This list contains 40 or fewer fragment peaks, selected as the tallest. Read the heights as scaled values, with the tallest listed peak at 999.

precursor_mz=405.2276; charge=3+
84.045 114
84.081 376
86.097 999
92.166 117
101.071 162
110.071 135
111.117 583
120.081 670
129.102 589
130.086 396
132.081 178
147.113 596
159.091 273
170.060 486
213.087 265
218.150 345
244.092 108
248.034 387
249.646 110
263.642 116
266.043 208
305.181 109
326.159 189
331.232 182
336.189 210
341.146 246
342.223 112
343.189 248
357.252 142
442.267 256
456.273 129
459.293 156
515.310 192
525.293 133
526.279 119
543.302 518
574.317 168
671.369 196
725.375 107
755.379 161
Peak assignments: y1 +K = 147.113, y2 +A = 218.150, y3 +L = 331.232, y4 +Q = 459.293, y5 +D = 574.317, y6 +P = 671.369, y6^2 = 336.189, b2 +WR = 343.189, b3 +L = 456.273, b4 +S = 543.302, b6 +PD = 755.379, y1-H2O = 129.102, y1-NH3 = 130.086, y4-NH3 = 442.267, b2-NH3 = 326.159, b4-H2O = 525.293, b4-NH3 = 526.279, b4-NH3^2 = 263.642, a4 = 515.310, internal PD = 213.087, internal DQ = 244.092, internal PDQ = 341.146, Imm-Q-NH3 = 84.045, Imm-K-NH3 = 84.081, Imm-L/I = 86.097, Imm-Q = 101.071, Imm-W = 159.091
Call: WRLSPDQLAK 0.99
Molecular formula: C55H88N16O15
Theoretical neutral mass: 1212.6615 Da
Precursor error: -0.4 ppm
Cleavages seen: 8 of 9
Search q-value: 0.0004
Protein match: tRNA/rRNA methyltransferase (CCNA_01691, A0A0H3C8K3)
Taxon: Caulobacter vibrioides

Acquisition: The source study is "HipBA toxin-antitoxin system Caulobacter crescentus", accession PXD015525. The sample was obtained from Caulobacter vibrioides NA1000. Sample details: strain: NA1000; material: cells; genotype: wild type; time: exponential phase; medium: PYE; extract: SCX fraction, IMAC phosphopeptide enrichment. Cleaved with trypsin. For these measurements the instrument was Q Exactive and fragmentation was done by HCD.